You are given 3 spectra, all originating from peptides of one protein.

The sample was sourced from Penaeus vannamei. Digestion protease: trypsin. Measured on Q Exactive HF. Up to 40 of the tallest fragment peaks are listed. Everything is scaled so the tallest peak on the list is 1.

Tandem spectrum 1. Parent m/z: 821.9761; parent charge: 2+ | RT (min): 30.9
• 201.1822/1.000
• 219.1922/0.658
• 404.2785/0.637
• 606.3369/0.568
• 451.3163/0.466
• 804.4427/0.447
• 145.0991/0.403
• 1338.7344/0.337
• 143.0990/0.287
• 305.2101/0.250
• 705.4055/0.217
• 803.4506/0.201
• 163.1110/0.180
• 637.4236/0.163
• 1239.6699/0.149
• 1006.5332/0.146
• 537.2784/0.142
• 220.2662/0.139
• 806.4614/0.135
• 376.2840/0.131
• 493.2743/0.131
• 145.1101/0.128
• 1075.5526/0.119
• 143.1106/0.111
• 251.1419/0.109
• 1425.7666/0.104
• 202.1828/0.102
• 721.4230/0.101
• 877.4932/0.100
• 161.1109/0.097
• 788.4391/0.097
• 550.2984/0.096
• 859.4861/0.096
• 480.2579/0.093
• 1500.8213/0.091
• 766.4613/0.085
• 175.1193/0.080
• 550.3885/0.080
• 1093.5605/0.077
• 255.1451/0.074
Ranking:
1. [iTRAQ8plex]-VSDVTAESVK[iTRAQ8plex] (99%)
Ions assigned: 404.2785 [b1+], 606.3369 [b3+], 451.3163 [y1+], 305.2101 [cleaved tag], 705.4055 [b4+], 637.4236 [y3+], 1239.6699 [y9+], 1006.5332 [b7+], 806.4614 [b5+], 376.2840 [a1+], 1075.5526 [b8-H2O+], 877.4932 [b6+], 788.4391 [b5-H2O+], 859.4861 [b6-H2O+], 766.4613 [y4+], 550.3885 [y2+], 1093.5605 [b8+]

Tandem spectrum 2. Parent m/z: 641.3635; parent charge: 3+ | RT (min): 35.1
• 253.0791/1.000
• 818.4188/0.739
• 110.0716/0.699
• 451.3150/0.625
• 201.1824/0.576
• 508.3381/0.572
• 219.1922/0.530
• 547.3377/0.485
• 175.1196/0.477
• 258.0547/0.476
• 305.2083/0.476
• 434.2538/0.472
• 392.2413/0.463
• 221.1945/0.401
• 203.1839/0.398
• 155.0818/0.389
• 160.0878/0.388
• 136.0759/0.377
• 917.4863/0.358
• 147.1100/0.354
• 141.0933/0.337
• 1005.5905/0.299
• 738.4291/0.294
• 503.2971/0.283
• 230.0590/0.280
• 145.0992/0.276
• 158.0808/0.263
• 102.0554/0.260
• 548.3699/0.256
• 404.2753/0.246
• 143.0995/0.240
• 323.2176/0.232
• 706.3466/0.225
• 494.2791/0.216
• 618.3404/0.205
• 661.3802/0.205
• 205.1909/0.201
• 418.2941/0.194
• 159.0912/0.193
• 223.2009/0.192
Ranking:
1. [iTRAQ8plex]-SPEAEVPGLTEGK[iTRAQ8plex] (99%)
Ions assigned: 818.4188 [b5+], 451.3150 [y1+], 508.3381 [y2+], 392.2413 [b1+], 917.4863 [b6+], 1005.5905 [y7+], 738.4291 [y4+], 503.2971 [y7++], 102.0554 [immonium E], 618.3404 [b3+]

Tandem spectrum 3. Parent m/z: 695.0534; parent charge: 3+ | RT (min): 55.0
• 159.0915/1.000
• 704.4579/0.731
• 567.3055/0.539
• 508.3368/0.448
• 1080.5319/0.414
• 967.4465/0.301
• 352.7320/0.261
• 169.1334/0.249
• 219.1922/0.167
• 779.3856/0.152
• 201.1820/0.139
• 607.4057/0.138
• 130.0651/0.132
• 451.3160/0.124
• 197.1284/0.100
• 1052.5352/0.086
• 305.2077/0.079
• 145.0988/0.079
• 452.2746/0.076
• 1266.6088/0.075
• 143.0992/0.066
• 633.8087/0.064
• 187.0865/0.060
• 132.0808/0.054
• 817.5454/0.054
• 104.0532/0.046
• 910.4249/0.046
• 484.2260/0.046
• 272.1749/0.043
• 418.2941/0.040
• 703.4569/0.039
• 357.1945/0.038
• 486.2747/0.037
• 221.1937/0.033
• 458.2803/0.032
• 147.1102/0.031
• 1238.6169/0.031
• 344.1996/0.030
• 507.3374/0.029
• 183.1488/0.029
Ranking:
1. [iTRAQ8plex]-FDPDMGLWLPVGK[iTRAQ8plex] (99%)
Ions assigned: 159.0915 [immonium W], 704.4579 [y4+], 567.3055 [b2+], 508.3368 [y2+], 1080.5319 [b7+], 967.4465 [b6+], 352.7320 [y4++], 169.1334 [int. PV-CO], 779.3856 [b4+], 607.4057 [y3+], 451.3160 [y1+], 197.1284 [int. PV], 1052.5352 [a7+], 452.2746 [b1+], 1266.6088 [b8+], 817.5454 [y5+], 104.0532 [immonium M], 910.4249 [b5+], 1238.6169 [a8+]

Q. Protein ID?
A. Projectin (C7M84_009914, A0A423T5F8).